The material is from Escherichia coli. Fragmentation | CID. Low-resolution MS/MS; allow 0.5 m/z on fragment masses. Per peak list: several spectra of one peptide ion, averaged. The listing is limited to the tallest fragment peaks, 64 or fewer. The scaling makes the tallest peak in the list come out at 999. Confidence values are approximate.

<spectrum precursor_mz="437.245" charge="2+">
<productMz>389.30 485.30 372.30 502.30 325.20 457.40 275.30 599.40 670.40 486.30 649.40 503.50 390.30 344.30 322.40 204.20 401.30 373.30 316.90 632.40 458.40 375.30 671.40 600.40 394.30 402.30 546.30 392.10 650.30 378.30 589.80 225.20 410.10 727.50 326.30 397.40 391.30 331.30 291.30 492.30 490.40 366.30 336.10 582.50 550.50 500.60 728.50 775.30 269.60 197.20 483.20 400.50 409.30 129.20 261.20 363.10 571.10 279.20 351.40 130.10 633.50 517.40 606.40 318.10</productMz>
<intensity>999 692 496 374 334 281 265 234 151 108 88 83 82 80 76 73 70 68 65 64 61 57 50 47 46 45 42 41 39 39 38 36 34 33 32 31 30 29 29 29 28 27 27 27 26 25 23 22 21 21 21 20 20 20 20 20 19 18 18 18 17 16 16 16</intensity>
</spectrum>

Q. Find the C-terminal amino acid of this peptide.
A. Lysine (K).

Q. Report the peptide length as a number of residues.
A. Residue count: 8.

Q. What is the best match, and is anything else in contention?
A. Q(pyro)LFLNAGK
P(correct): 99%

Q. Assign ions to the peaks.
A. 389.30: y4, 485.30: b4, 372.30: b3, 502.30: y5, 325.20: y6(2+), 457.40: a4, 275.30: y3, 599.40: b5, 670.40: b6, 486.30: b4+i, 649.40: y6, 390.30: y4+i, 344.30: a3, 204.20: y2, 373.30: b3+i, 632.40: y6-NH3, 671.40: b6+i, 600.40: b5+i, 650.30: y6+i, 225.20: b2, 727.50: b7, 197.20: a2, 129.20: y1-H2O, 633.50: y6-NH3+i

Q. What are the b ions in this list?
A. b2, b3, b4, b5, b6 and b7.

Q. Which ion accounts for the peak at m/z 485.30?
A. The peak at m/z 485.30 comes from b4, that is, the first 4 residues (QLFL), charge 1+.

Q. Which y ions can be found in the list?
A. y2, y3, y4, y5 and y6.